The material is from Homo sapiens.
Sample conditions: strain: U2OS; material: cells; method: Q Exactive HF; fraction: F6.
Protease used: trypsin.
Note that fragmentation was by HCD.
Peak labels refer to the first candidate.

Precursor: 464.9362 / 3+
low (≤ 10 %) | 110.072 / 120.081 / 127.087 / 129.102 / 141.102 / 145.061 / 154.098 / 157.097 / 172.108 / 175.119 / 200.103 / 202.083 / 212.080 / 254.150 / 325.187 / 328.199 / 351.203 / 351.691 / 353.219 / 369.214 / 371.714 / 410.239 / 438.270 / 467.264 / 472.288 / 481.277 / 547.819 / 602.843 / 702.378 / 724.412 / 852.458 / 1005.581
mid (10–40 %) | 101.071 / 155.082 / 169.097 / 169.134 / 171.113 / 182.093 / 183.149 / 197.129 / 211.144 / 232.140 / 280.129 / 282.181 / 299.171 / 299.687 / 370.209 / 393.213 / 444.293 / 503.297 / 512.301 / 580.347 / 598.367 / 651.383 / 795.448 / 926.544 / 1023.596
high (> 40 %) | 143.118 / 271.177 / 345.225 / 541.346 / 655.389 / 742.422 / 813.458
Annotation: 175.119 = y1 +R, 232.140 = y2 +G, 345.225 = y3 +L, 444.293 = y4 +V, 541.346 = y5 +P, 271.177 = y5++, 598.367 = y6 +G, 299.687 = y6++, 655.389 = y7 +G, 328.199 = y7++, 742.422 = y8 +S, 371.714 = y8++, 813.458 = y9 +A, 926.544 = y10 +L, 1023.596 = y11 +P, 512.301 = y11++, 547.819 = y12++ +A, 171.113 = b2 +GL, 299.171 = b3 +Q, 370.209 = b4 +A, 467.264 = b5 +P, 580.347 = b6 +L, 651.383 = b7 +A, 852.458 = b10 +SGG, 724.412 = y8-H2O, 1005.581 = y11-H2O, 503.297 = y11-H2O++, 602.843 = y13-H2O++, 143.118 = a2, 127.087 = GP-CO internal, 141.102 = AP-CO internal, 145.061 = SG internal, 155.082 = GP internal, 169.097 = AP internal, 169.134 = PV-CO internal, 172.108 = QA-CO internal, 183.149 = PL-CO internal, 197.129 = PV internal, 200.103 = QA internal, 202.083 = SGG internal, 211.144 = PL internal, 254.150 = GPV internal, 282.181 = APL internal, 353.219 = APLA internal, 369.214 = PLAS internal, 410.239 = LQAP internal, 101.071 = immonium Q
Likeliest peptide: GLQAPLASGGPVLGR (0.99)
Modifications: none | Elemental formula: C61H105N19O18 | Matched intensity: 90% | From protein: Protein naked cuticle homolog 1 (NKD1, Q969G9) | Order not shown by the fragments: G1-L2